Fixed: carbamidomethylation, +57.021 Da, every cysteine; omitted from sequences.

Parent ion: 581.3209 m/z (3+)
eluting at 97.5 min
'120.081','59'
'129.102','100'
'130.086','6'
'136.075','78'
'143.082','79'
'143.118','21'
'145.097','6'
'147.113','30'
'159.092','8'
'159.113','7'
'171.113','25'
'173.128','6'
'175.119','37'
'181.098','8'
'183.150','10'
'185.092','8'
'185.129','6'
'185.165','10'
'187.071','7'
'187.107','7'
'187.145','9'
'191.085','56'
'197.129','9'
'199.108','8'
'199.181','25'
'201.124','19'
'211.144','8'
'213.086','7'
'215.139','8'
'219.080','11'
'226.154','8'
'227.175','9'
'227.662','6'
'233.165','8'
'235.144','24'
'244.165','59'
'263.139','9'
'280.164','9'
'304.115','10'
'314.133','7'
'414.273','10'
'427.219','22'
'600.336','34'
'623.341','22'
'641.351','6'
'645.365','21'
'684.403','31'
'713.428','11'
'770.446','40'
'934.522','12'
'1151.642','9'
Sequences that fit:
1. SMPTVELTLGLADGLPK (fairly high, 90%)
PTMs: none | Monoisotopic mass: 1740.9332 Da | Precursor error: +4.4 ppm | Bond coverage: 7 of 16 | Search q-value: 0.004 | Protein match: histidine kinase (hsfB, Q1D1F8) | Location: 393-409 | Observed mass: 1740.941 Da
Annotation: 147.11 -> y1, 244.17 -> y2, 414.27 -> y4, 600.34 -> y6, 713.43 -> y7, 770.45 -> y8, 219.08 -> b2, 129.10 -> y1-H2O, 130.09 -> y1-NH3, 226.15 -> y2-H2O, 191.09 -> a2, 427.22 -> internal-PTVE, 641.35 -> internal-PTVELT

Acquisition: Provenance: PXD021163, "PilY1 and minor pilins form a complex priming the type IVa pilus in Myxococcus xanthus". The sample analysed here came from Myxococcus xanthus DK 1622. Sample conditions: strain: DK1622 derivative. Protease used: trypsin. Mass spectrometer: Q Exactive.